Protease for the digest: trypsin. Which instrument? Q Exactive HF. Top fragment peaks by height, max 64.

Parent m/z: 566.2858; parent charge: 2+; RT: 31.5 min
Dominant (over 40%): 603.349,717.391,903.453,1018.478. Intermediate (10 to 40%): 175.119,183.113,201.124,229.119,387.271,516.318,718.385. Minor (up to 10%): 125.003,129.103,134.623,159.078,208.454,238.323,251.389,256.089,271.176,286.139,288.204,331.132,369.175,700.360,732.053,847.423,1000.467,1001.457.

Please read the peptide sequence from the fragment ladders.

Precursor: m/z 566.2858; charge: 2+; neutral mass: 1130.557 Da.

y series, read from the C-terminus, beginning at water plus a proton (19.018):
y1 175.119: +156.101 = R
y2 288.204: +113.085 = L/I
y3 387.271: +99.067 = V
y4 516.318: +129.047 = E
y5 603.349: +87.031 = S
y6 717.391: +114.042 = N
y 903.453: +186.062 = a gap that could be W, or A + D, or E + G
y 1018.478: +115.025 = possibly D
MH+ exceeds the last y ion by 113.09, corresponding to L/I

b fragments, read from the N-terminus, starting with one proton (1.007):
b2 229.119: +228.112 = a gap that could be D + L/I, or E + V, or M + P
b3 286.139: +57.020 = G

Joining the ladders at b 286.139 and y 717.391: 129.04 = E

Sequence with mass gaps: L<gap 115.025>GENSEVLR. Any L could be I.

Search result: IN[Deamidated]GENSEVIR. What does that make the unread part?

N[Deamidated] accounts for the 115.025 gap (calc. 115.027).
The peptide's calculated mass is 1130.557 Da.

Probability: 0.99
Fragment matches: 175.119: y1, 288.204: y2, 387.271: y3, 516.318: y4, 603.349: y5, 717.391: y6, 903.453: y8, 1018.478: y9, 229.119: b2, 286.139: b3, 271.176: y2-NH3, 700.360: y6-NH3, 1000.467: y9-H2O, 1001.457: y9-NH3, 201.124: a2